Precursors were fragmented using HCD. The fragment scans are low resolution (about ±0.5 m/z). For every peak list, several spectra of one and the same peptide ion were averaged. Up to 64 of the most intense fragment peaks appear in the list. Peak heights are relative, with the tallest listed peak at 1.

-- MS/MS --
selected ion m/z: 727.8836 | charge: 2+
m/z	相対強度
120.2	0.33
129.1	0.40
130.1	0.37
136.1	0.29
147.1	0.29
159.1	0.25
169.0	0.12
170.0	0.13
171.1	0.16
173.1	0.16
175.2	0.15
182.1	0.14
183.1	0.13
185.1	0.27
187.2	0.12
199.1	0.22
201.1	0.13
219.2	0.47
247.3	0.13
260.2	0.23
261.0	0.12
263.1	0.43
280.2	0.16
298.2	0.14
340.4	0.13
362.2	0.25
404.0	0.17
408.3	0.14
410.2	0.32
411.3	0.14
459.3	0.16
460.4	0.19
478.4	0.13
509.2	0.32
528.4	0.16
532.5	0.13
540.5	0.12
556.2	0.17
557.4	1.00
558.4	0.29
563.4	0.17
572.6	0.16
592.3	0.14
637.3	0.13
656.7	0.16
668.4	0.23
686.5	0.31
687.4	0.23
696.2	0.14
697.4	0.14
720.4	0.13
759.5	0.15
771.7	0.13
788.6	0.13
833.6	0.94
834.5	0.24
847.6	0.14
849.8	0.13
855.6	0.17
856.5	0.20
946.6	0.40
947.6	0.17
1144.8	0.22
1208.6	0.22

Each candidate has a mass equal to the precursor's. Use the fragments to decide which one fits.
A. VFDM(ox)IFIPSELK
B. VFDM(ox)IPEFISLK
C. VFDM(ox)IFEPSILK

C

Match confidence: confident, 99%
Fragment ions: 120.2: immonium F, 129.1: y1-H2O, 147.1: y1, 219.2: a2, 247.3: b2, 260.2: y2, 362.2: b3, 460.4: y4, 509.2: b4, 557.4: y5, 558.4: y5 13C, 668.4: y6-H2O, 686.5: y6, 833.6: y7, 834.5: y7 13C, 946.6: y8, 947.6: y8 13C, 1208.6: y10